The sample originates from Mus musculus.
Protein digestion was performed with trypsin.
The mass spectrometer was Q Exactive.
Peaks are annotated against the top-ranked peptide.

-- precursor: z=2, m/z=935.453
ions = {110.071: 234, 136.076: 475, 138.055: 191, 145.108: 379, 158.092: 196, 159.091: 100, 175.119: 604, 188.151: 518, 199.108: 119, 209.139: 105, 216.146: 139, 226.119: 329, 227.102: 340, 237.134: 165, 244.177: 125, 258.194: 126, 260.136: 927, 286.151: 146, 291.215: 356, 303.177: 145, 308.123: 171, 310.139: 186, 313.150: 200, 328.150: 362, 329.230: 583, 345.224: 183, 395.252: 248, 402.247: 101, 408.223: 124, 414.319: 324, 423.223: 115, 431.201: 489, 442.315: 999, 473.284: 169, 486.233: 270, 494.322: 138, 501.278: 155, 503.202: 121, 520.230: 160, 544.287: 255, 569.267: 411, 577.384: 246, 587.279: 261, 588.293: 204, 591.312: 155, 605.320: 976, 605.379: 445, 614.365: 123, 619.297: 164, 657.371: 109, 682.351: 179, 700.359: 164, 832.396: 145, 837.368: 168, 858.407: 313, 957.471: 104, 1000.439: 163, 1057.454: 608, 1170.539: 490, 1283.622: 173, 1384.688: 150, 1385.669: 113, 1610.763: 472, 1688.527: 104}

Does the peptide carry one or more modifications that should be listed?
Yes, an iTRAQ 4-plex tag on the N-terminus and carbamidomethylation on C13.

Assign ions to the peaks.
y1 = 175.119 | y2 = 303.177 | y4 = 520.230 | y5 = 619.297 | y7 = 837.368 | y8 = 1000.439 | y9 = 1057.454 | y10 = 1170.539 | y11 = 1283.622 | y14 = 1610.763 | b1 = 260.136 | b3 = 486.233 | b4 = 587.279 | b5 = 700.359 | y1-NH3 = 158.092 | y2-NH3 = 286.151 | y4-NH3 = 503.202 | b4-H2O = 569.267 | b5-H2O = 682.351 | internal GYS = 308.123 | internal PET-H2O = 310.139 | internal PET = 328.150 | immonium Y = 136.076 | whole tag = 145.108

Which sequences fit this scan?
[iTRAQ4plex]-DPETLLGYSMVGC[Carbamidomethyl]QR - secure

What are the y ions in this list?
y1, y2, y4, y5, y7, y8, y9, y10, y11 and y14.